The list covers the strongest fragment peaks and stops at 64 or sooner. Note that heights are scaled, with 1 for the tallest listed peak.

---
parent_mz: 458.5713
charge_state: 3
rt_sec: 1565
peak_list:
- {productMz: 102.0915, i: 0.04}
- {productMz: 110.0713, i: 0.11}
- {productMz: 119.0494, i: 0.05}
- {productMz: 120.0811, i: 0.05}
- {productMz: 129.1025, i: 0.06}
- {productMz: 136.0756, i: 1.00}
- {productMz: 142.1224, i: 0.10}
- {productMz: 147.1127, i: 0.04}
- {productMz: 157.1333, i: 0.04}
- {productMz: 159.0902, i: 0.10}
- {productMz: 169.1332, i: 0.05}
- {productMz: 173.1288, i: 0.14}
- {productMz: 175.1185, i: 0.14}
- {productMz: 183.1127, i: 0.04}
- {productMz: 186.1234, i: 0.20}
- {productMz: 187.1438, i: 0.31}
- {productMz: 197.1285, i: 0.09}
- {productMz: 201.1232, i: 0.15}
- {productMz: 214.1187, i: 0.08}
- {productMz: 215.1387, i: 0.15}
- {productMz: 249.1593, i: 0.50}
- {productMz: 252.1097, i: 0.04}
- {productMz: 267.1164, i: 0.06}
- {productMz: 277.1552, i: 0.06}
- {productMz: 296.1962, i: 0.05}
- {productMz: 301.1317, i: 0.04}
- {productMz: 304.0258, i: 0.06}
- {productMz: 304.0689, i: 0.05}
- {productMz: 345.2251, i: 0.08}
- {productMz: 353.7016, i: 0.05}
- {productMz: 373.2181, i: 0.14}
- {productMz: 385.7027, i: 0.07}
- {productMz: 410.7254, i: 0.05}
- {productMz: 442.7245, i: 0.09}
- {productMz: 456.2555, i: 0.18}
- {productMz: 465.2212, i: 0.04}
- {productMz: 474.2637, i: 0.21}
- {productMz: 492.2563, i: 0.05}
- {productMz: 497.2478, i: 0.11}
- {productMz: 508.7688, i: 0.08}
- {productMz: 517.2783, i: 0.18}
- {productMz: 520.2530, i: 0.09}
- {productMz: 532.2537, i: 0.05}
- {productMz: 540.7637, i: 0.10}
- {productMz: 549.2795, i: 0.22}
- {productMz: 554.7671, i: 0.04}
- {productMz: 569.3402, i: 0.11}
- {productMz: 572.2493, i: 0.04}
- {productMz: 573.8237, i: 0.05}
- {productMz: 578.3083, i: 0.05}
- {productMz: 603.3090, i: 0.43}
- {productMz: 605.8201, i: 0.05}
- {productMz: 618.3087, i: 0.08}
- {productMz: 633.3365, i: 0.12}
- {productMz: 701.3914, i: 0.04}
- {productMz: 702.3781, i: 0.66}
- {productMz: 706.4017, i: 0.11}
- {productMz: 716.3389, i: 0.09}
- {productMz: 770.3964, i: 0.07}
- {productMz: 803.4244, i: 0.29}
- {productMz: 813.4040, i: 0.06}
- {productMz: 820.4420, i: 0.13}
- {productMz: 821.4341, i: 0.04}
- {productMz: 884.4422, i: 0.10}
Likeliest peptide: YINVNHLM[Oxidation]PTR
Conf.: 0.99
Share of listed intensity explained: 47%
Bonds covered: 9 of 10
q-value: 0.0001
Protein match: Ribosomal protein RPL27 (TGRH88_068330, A0A7J6K221)
Location: 73-83
Fragment assignments: H immonium (110.0713), Y immonium (136.0756), y(1) (175.1185), a(2) (249.1593), b(2) (277.1552), y(6)-CH4SO(2+) (353.7016), y(3) (373.2181), y(6)(2+) (385.7027), y(7)-CH4SO(2+) (410.7254), y(7)(2+) (442.7245), y(4)-CH4SO (456.2555), int NVNH (465.2212), y(8)(2+) (492.2563), y(9)-CH4SO(2+) (517.2783), y(4) (520.2530), b(9)-H2O(2+) (540.7637), y(9)(2+) (549.2795), y(5)-CH4SO (569.3402), y(10)-CH4SO(2+) (573.8237), y(10)(2+) (605.8201), y(5) (633.3365), y(6)-CH4SO (706.4017), y(6) (770.3964), y(7)-CH4SO (820.4420), y(7) (884.4422)

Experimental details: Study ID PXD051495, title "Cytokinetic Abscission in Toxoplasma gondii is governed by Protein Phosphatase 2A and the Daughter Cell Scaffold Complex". The origin of the sample is Toxoplasma gondii. The digesting enzyme was trypsin. For these measurements the instrument was Q Exactive HF.